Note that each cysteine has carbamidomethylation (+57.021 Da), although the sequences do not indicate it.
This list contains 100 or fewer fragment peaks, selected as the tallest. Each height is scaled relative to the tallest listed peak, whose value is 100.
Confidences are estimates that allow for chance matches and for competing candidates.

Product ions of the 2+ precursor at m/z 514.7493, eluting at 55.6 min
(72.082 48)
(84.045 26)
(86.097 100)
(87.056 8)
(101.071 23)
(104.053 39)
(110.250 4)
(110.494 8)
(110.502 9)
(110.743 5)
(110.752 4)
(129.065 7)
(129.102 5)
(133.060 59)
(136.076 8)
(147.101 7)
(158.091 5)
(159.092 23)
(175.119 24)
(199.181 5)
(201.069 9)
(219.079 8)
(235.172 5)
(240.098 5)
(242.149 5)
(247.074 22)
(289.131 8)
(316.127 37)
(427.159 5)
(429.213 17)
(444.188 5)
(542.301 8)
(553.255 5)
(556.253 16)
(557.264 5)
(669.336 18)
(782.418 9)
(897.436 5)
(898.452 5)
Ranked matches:
1. MDILSYMR | firm, 99%
Formula: C44H73N11O13S2
Matched intensity: 43%
Protein: Glutathione peroxidase 3 (GPX3, P22352)
Organism: Homo sapiens
Measured neutral mass: 1027.484 Da
Residues whose order the peaks leave open: S5-M7
Fragment ions:
| m/z | ion |
|---|---|
| 86.097 | imm L/I |
| 104.053 | imm M |
| 136.076 | imm Y |
| 158.091 | y_1-17 |
| 175.119 | y_1 |
| 219.079 | a_2 |
| 247.074 | b_2 |
| 289.131 | y_2-17 |
| 556.253 | y_4 |
| 669.336 | y_5 |
| 782.418 | y_6 |
| 897.436 | y_7 |

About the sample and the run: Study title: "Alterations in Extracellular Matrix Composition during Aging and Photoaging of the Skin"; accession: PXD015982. The biological material was derived from Homo sapiens. Cryo-milled skin was extracted step-wise into a cellular fraction (NaCl/CHAPS), a soluble ECM fraction (chaotrope) and an insoluble ECM fraction (CNBr digest). Each fraction was digested by FASP with trypsin and analysed by nanoLC C18 120-min gradient on an LTQ Orbitrap Velos with top-20 CID. Recorded for this sample: material: skin, inner arm (sun-protected). The protease used was trypsin. Data acquired on LTQ Orbitrap Velos.